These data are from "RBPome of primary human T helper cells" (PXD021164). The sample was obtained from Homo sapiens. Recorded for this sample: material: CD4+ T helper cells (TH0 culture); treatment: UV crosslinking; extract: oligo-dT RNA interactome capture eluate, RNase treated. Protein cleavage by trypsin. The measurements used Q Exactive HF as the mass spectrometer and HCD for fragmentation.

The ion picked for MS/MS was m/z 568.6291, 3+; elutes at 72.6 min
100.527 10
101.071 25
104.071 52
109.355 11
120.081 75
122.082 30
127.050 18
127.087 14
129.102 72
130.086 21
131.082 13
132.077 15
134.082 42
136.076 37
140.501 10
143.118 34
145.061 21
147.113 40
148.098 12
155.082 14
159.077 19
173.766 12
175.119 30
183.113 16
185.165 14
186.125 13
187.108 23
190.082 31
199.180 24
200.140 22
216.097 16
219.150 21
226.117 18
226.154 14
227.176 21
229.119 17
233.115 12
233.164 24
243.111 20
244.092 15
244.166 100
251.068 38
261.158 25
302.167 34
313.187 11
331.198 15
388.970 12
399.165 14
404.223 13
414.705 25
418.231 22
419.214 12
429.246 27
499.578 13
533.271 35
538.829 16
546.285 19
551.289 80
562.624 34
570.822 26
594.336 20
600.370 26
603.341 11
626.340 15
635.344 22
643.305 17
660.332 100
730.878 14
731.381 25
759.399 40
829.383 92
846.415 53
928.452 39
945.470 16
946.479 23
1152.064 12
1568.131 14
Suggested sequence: QLRFE(cam)DVVNQSSPK 35%; else (cam)-QLRFEDVVNQSSPK 25%
Observed mass: 1702.865 Da
Peak annotations (first sequence):
y_1 +K 147.113
y_2 +P 244.166
y_3 +S 331.198
y_4 +S 418.231
y_5 +Q 546.285
y_6 +N 660.332
y_7 +V 759.399
b_5 731.381
b_6 +D 846.415
b_7 +V 945.470
y_1-H2O 129.102
y_1-NH3 130.086
y_2-H2O 226.154
y_3-H2O 313.187
y_6-NH3 643.305
b_6-NH3 829.383
b_6-H2O 2+ 414.705
b_7-NH3 928.452
a_1 101.071
p-H2O 3+ 562.624
Imm-F 120.081